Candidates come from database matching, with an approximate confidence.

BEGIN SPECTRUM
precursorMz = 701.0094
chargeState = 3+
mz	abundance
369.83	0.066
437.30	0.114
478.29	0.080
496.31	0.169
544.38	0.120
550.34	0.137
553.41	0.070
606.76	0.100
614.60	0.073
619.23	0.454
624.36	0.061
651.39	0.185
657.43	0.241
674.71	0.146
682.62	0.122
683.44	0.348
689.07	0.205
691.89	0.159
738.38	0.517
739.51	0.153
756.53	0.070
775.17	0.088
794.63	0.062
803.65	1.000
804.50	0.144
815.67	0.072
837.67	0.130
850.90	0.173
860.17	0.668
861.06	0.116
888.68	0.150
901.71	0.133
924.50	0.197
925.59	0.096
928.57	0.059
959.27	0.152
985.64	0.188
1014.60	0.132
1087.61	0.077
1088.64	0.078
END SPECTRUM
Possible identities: {"MDK[Label:13C(6)15N(2)]LGANFEYSVSTLHDR[Label:13C(6)15N(4)]": 0.99}
Modified residues: a heavy SILAC label on K3 and a heavy SILAC label on R18; Monoisotopic mass: 2100.0065 Da; Error: -0.1 ppm; Bonds covered: 13 of 17; Taxon: Staphylococcus aureus; Observed mass: 2100.006 Da
Interpreted peaks:
ion	m/z
y3	437.30
b4-H2O	478.29
b4	496.31
y9++	544.38
y4	550.34
b5	553.41
y16+++	619.23
b6	624.36
y5	651.39
y17+++	657.43
y11++ or b12++	682.62
y6 or b7	738.38
y13++	775.17
y14-H2O++	794.63
y14++	803.65
y15-H2O++	850.90
y15++	860.17
b16++	901.71
y8	924.50
y8 M+1	925.59
b17++	959.27
y17++	985.64
b9	1014.60
y9	1087.61

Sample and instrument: Sample origin: Staphylococcus aureus subsp. aureus str. Newman. Recorded for this sample: strain: Newman; material: cells; medium: chemically defined medium without methionine; treatment: methionine addition after methionine deprivation; dose: 10 mM methionine. Digestion enzyme: trypsin. MS2 resolution: low (0.5 m/z tolerance).